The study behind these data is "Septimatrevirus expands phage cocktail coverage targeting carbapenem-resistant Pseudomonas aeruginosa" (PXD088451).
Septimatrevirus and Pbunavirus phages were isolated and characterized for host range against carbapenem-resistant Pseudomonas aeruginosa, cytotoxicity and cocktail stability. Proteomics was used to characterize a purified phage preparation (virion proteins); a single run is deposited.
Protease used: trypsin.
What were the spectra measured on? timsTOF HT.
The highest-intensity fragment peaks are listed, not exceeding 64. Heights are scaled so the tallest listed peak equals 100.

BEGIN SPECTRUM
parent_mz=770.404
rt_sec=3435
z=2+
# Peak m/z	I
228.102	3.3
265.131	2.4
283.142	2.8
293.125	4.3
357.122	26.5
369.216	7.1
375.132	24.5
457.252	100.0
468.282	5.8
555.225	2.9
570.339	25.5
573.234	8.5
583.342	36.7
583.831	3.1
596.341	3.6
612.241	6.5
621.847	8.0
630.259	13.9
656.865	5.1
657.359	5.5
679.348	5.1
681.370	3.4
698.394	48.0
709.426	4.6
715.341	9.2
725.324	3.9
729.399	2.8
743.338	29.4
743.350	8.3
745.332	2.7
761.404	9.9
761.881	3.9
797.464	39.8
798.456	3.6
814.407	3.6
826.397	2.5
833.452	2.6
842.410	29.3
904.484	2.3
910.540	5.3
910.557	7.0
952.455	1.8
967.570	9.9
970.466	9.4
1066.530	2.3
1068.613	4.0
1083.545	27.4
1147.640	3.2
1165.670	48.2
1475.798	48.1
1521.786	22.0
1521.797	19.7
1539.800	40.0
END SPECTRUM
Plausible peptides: {"[Formyl]-AGSMPTGLVQIPNAR": 0.60, "AGS[Formyl]MPTGLVQIPNAR": 0.20, "other": 0.20}
Precursor neutral mass: 1538.793 Da
Peaks accounted for under the best match:
* 283.142 = int(PNA)
* 357.122 = b4-H2O
* 369.216 = int(PTGL)
* 375.132 = b4
* 457.252 = y4
* 468.282 = int(PTGLV)
* 555.225 = b6-H2O
* 570.339 = y5
* 573.234 = b6
* 583.342 = y11^2+
* 596.341 = int(PTGLVQ)
* 612.241 = b7-H2O
* 630.259 = b7
* 681.370 = y6-NH3
* 698.394 = y6
* 715.341 = a8
* 725.324 = b8-H2O
* 743.338 = b8
* 761.404 = p-H2O^2+
* 761.881 = p-NH3^2+
* 797.464 = y7
* 814.407 = a9
* 842.410 = b9
* 910.540 = y8
* 952.455 = b10-H2O
* 967.570 = y9
* 970.466 = b10
* 1066.530 = b11-NH3
* 1068.613 = y10
* 1083.545 = b11
* 1165.670 = y11
* 1539.800 = p